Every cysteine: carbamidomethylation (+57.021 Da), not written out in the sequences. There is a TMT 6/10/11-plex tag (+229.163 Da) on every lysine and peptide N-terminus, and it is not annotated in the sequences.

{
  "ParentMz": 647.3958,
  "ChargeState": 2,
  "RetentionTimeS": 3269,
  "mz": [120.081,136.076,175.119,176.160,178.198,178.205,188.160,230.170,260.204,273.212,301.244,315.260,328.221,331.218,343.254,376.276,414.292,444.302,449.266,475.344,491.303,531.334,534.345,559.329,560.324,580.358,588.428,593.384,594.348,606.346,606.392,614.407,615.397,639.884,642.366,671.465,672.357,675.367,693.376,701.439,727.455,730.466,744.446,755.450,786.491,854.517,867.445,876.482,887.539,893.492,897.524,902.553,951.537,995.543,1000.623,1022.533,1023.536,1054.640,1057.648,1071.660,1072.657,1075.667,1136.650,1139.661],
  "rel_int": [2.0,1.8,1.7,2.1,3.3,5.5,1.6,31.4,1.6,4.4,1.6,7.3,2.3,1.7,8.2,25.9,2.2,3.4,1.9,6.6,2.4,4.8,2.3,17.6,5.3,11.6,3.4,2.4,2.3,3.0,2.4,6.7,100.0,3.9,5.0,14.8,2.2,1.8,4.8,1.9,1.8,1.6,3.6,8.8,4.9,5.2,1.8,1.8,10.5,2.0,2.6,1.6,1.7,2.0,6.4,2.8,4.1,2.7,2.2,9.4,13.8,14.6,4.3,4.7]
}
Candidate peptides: {"LTDM[Oxidation]LVK": 0.99}
Modifications: oxidation on M4 | Elemental formula: C52[13C]8H106N10[15N]2O16S | Calculated mass: 1292.7780 Da | Error: -0.7 ppm | Cleavages seen: 6 of 6 | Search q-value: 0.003 | From protein: Apolipoprotein B-100 (Apob, E9Q414) | Protein positions: 2418-2424 | Organism: Mus musculus
Assigned peaks: 230.170 -> intact tag; 315.260 -> a1; 343.254 -> b1; 376.276 -> y1; 444.302 -> b2; 475.344 -> y2; 531.334 -> a3; 559.329 -> b3; 588.428 -> y3; 615.397 -> precursor-64^2; 642.366 -> b4-64; 671.465 -> y4-64; 755.450 -> b5-64; 786.491 -> y5-64; 854.517 -> b6-64; 887.539 -> y6-64; 951.537 -> y6

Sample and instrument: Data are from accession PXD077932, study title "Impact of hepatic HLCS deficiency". Sample source (organism): Mus musculus. Recorded for this sample: run type: fraction series; material: liver; genotype: Hlcs floxed; time: 24 h fasted; tmt mix: eGFP-injected control and iCre-injected Hlcs liver knockout; fraction: 8. Proteolytic enzyme: trypsin. MS2 spectra: HCD, acquired on Orbitrap Fusion Lumos.